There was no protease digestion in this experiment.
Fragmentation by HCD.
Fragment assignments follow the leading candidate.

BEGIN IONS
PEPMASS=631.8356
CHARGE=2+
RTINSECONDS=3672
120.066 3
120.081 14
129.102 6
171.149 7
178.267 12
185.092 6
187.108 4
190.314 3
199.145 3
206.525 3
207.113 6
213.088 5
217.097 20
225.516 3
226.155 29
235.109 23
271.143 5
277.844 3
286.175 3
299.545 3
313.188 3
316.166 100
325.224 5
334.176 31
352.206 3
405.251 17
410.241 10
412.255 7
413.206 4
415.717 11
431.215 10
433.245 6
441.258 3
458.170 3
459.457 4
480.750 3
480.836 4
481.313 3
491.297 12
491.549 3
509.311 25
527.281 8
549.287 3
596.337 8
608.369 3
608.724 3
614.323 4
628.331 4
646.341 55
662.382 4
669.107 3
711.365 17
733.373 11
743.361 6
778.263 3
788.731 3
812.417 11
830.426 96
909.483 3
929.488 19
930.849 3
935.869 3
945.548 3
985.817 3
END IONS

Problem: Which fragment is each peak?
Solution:
ion	m/z
y1	120.066
y5	549.287
y6	646.341
y7	733.373
y8	830.426
y8^2+	415.717
y9	929.488
b2	235.109
b3	334.176
b4	433.245
y6-18	628.331
y8-18	812.417
b2-18	217.097
b3-18	316.166
a2	207.113
a4	405.251
internal VV-28	171.149
internal PS	185.092
internal SV	187.108
internal VV	199.145
internal PK	226.155
internal SVV	286.175
internal SPK	313.188
internal PKV	325.224
internal PSPK	410.241
internal SPKV	412.255
internal PSPKV	509.311
internal PKVSD	527.281
internal PSPKVS	596.337
immonium F	120.081

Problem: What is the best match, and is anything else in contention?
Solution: FSVVPSPKVSDT 99%